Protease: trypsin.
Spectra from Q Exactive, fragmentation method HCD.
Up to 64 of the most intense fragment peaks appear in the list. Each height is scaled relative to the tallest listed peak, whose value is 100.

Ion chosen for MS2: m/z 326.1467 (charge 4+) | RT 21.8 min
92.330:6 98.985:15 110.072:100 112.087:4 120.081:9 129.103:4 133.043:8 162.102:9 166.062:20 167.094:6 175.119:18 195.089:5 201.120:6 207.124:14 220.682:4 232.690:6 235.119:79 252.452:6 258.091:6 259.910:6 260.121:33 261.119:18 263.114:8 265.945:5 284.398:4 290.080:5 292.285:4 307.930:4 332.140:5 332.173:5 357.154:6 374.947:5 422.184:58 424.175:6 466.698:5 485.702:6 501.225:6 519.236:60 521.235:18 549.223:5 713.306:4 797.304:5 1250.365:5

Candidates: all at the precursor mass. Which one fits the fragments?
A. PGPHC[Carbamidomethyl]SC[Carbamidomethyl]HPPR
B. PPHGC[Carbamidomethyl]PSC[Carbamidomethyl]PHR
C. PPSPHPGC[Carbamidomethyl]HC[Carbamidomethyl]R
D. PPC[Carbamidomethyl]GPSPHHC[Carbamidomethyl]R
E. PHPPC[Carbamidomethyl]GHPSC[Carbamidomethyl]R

The answer is E, PHPPC[Carbamidomethyl]GHPSC[Carbamidomethyl]R. Matched b and y ions: 2 for A, 4 for B, 1 for C, 1 for D and 9 for E.

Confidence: near certain
Peak assignments: imm(H) (110.072), imm(R-NH3) (112.087), imm(C(cam)) (133.043), int GH-CO (167.094), y(1)+ (175.119), int GH (195.089), a(2)+ (207.124), b(2)+ (235.119), int PC[Carbamidomethyl] (258.091), y(4)++ (260.121), b(3)+ (332.173), y(6)++ (357.154), y(3)+ (422.184), y(8)++ (485.702), y(4)-H2O+ (501.225), y(4)+ (519.236), int PPC[Carbamidomethyl]GH (549.223), y(6)+ (713.306)